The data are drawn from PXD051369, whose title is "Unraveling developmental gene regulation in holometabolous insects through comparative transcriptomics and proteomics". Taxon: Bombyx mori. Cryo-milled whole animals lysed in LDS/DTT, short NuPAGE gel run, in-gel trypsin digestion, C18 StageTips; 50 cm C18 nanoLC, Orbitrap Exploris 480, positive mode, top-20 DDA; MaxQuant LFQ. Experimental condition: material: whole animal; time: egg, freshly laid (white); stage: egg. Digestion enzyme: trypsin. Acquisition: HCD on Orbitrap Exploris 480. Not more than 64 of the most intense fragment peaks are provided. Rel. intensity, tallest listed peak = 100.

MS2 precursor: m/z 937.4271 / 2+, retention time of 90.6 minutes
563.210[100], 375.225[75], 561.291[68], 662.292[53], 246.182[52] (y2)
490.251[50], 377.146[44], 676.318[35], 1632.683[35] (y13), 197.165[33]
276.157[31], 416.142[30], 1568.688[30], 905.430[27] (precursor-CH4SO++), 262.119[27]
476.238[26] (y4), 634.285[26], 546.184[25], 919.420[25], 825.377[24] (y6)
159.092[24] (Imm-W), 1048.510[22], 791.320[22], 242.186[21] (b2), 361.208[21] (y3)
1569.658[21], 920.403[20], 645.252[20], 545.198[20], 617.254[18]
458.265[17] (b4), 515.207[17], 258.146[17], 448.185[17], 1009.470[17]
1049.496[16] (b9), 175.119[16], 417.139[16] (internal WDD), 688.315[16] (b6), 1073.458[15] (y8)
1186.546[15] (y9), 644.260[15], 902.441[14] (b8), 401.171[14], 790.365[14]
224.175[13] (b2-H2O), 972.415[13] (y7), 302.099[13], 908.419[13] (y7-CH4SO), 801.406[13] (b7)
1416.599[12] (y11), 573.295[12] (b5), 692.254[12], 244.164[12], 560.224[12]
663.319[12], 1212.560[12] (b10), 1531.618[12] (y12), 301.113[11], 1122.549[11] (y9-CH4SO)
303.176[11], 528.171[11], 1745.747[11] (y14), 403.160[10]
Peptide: KITDDDLTM(+15.99)YWDDVK
Estimated confidence: very strong
Modifications: oxidation on M9 | Formula: C82H124N18O30S | Explained intensity: 31% | Bond coverage: 13 of 14 | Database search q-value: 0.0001